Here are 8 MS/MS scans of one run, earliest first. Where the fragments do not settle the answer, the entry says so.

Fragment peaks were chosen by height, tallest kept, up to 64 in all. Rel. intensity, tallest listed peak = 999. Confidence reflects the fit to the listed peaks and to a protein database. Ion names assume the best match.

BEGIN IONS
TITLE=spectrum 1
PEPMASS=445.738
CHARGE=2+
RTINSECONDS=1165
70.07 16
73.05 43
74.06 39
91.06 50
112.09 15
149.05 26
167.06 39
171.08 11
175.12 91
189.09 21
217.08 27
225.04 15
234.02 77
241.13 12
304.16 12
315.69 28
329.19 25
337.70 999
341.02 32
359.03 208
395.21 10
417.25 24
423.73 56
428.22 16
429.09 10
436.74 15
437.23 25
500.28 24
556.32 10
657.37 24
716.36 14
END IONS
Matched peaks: 74.06 [a1], 112.09 [immonium R-NH3], 175.12 [y1], 189.09 [a2], 217.08 [b2], 304.16 [y2], 329.19 [y5-NH3^2+], 337.70 [y5^2+], 395.21 [y6^2+], 417.25 [y3], 436.74 [p-H2O^2+], 437.23 [p-NH3^2+], 500.28 [internal-TRIE], 556.32 [y4-NH3], 657.37 [y5-NH3], 716.36 [b6]
Candidate peptides:
1. TDTRIER (fair, 80%)
2. anything else (speculative, 20%)
Observed mass: 889.461 Da

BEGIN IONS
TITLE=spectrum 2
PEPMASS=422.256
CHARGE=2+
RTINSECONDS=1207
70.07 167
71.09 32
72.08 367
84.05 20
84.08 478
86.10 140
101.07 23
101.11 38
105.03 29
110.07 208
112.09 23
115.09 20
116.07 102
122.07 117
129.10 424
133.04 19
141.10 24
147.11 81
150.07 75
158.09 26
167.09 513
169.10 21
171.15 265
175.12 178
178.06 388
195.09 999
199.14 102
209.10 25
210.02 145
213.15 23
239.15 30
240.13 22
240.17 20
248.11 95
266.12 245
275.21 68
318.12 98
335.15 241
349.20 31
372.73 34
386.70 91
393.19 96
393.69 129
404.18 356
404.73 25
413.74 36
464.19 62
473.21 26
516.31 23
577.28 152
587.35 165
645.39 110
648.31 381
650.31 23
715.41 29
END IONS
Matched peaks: 72.08 [immonium V], 84.05 [immonium E-H2O], 84.08 [immonium K-NH3], 86.10 [immonium L/I], 101.07 [immonium Q], 101.11 [a1], 112.09 [immonium R-NH3], 158.09 [y1-NH3], 175.12 [y1], 239.15 [b2-H2O], 240.13 [b2-NH3], 349.20 [y6-H2O^2+], 413.74 [p-NH3^2+], 516.31 [y4], 587.35 [y5], 715.41 [y6]
Candidate peptides:
1. KQAVLER (tentative, 55%)
2. KQAVIER (speculative, 25%)
3. anything else (speculative, 20%)
Observed mass: 842.497 Da
Further peaks fit a co-eluting peptide: GHALEC[+57.0215]R/2 at m/z 421.70, with 195.09 [b2], 266.12 [b3], 335.15 [y2], 464.19 [y3], 577.28 [y4], 648.31 [y5]

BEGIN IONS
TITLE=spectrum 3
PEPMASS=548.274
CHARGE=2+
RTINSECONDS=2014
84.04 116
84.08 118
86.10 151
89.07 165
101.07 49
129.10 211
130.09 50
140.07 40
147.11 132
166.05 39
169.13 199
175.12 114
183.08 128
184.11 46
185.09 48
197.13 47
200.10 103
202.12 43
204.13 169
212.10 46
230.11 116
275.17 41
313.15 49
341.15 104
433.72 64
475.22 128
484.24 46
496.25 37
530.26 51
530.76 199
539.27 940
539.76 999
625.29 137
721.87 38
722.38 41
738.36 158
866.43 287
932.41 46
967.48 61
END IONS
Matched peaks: no assignments
Candidate peptides: no reliable match
Observed mass: 1094.533 Da

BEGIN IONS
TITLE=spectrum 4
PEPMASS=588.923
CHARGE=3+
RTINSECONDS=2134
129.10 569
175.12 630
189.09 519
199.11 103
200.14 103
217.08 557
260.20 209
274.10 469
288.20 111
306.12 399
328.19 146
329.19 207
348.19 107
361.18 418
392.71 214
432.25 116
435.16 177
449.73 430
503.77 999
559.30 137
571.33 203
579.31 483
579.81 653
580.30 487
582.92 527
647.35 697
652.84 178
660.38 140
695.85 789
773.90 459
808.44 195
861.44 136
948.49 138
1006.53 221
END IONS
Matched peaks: no assignments
Candidate peptides: no peptide assigned
Observed mass: 1763.747 Da

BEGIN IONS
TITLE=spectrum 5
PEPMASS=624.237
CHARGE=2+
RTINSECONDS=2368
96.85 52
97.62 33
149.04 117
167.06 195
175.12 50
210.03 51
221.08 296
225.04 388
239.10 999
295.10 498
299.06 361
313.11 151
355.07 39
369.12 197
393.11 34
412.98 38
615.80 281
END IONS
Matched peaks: no assignments
Candidate peptides: unknown
Observed mass: 1246.459 Da

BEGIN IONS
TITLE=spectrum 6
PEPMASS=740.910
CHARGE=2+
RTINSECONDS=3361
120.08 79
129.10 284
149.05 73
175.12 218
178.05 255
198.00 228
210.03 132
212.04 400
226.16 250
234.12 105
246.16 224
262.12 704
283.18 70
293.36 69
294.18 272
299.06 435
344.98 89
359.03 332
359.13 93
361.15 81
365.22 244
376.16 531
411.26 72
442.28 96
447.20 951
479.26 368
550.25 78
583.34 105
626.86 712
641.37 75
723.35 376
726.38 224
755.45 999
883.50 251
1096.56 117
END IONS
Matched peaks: 175.12 [y1], 246.16 [y2], 283.18 [internal-GPK], 583.34 [y11^2+], 626.86 [y12^2+], 641.37 [y6-NH3], 726.38 [b7], 755.45 [y7], 883.50 [y8]
Candidate peptides:
1. LDSGPKQPAVIEAR (good, 90%)
Calculated mass: 1479.8045 Da
Observed mass: 1479.805 Da

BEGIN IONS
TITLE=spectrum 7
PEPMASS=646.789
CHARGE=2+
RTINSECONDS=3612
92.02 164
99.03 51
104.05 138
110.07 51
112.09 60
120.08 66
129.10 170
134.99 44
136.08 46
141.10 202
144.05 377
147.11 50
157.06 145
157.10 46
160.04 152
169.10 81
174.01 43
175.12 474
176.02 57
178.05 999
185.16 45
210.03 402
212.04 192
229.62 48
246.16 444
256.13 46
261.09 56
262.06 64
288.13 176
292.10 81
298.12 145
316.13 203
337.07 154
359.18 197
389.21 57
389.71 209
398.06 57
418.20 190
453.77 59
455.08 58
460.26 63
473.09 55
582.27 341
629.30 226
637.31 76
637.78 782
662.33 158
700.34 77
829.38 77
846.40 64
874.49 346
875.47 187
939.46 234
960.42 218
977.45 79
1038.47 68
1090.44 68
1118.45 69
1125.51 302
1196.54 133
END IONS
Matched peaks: 104.05 [immonium M], 112.09 [immonium R-NH3], 175.12 [y1], 288.13 [a2], 298.12 [b2-H2O], 316.13 [b2], 359.18 [y6^2+], 460.26 [y3], 582.27 [y9^2+], 629.30 [y5-NH3], 637.78 [p-H2O^2+], 700.34 [y6-NH3], 829.38 [y7-NH3], 846.40 [y7], 960.42 [y8-NH3], 977.45 [y8], 1118.45 [b9]
Candidate peptides:
1. EWMEAGERER (good, 95%)
Calculated mass: 1291.5615 Da
Observed mass: 1291.563 Da

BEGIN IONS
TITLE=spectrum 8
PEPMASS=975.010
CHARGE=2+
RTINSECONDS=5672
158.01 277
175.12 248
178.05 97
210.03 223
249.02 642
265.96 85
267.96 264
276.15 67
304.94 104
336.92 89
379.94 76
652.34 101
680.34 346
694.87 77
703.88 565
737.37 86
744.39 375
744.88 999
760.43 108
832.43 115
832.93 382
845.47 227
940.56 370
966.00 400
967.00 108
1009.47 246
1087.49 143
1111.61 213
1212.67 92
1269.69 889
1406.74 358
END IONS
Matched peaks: no assignments
Candidate peptides: none found
Observed mass: 1948.005 Da

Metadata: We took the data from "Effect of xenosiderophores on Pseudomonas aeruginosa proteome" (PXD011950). Sample source (organism): Pseudomonas aeruginosa PAO1. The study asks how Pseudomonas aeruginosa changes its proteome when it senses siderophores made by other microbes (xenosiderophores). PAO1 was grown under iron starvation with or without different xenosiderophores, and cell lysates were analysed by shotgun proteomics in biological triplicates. Digestion was done with trypsin. The spectra were recorded on Q Exactive.